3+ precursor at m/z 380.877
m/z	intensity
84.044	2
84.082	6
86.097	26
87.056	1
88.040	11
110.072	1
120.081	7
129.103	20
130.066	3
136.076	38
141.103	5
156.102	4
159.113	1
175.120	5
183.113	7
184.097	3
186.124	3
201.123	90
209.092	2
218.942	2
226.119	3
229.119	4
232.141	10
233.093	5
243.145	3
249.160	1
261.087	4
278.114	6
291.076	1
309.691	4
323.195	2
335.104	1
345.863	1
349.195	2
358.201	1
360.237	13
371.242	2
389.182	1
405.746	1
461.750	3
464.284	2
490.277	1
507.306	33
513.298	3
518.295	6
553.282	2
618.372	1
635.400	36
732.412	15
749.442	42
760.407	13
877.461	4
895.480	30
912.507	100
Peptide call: DLYNKFKGR, very high
Mods: none; Elemental formula: C52H81N15O14; Theoretical neutral mass: 1139.6087 Da; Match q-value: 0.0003; Protein match: Interferon lambda receptor 1 (IFNLR1, Q8IU57); Organism: Homo sapiens; Observed mass: 1139.609 Da; Order taken from the database: none
Annotated peaks: 84.082 is immonium K-NH3, 86.097 is immonium L/I, 87.056 is immonium N, 88.040 is a1, 120.081 is immonium F, 136.076 is immonium Y, 175.120 is y1, 186.124 is internal KG, 201.123 is a2, 229.119 is b2, 232.141 is y2, 243.145 is internal NK, 278.114 is internal YN, 309.691 is y5-NH3^2, 360.237 is y3, 490.277 is y4-NH3, 507.306 is y4, 513.298 is y8^2, 553.282 is internal YNKF, 618.372 is y5-NH3, 635.400 is y5, 732.412 is y6-NH3, 749.442 is y6, 895.480 is y7-NH3, 912.507 is y7

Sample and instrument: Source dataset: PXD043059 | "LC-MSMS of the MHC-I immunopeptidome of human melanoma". Species of origin: Homo sapiens. The sample: extract: MHC class I immunoprecipitated peptides. No enzymatic digestion preceded the measurement of these peptides. The instrument used was orbitrap.